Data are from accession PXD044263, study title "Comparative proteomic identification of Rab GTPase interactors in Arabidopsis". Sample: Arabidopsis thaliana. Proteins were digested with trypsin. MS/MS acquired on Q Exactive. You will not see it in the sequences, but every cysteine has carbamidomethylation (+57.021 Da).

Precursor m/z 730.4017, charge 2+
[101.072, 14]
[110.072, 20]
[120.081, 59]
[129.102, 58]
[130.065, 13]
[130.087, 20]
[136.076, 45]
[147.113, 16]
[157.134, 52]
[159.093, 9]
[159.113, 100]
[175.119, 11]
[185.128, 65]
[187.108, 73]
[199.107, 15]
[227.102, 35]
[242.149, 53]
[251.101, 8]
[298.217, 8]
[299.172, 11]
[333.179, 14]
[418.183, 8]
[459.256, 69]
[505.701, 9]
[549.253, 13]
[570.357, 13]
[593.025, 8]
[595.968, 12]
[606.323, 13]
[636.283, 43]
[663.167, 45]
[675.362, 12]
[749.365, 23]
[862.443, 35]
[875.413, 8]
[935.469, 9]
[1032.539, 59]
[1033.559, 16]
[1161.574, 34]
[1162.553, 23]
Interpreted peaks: 147.113 = y1 +K, 333.179 = y3 +GE, 549.253 = y5 +SE, 636.283 = y6 +S, 749.365 = y7 +L, 862.443 = y8 +L, 1032.539 = y10 +GI, 187.108 = b2 +SV, 129.102 = y1-H2O, 130.087 = y1-NH3, 159.113 = a2, 299.172 = LQG internal, 101.072 = imm(Q)
Leading candidate: SVLQGILLSSEGEK, 99%
Formula: C63H110N16O23; Monoisotopic mass: 1458.7930 Da; Error: -2.8 ppm; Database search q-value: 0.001; Residues whose order the peaks leave open: S1-V2, L3-Q4, G5-I6, S10-E11, G12-E13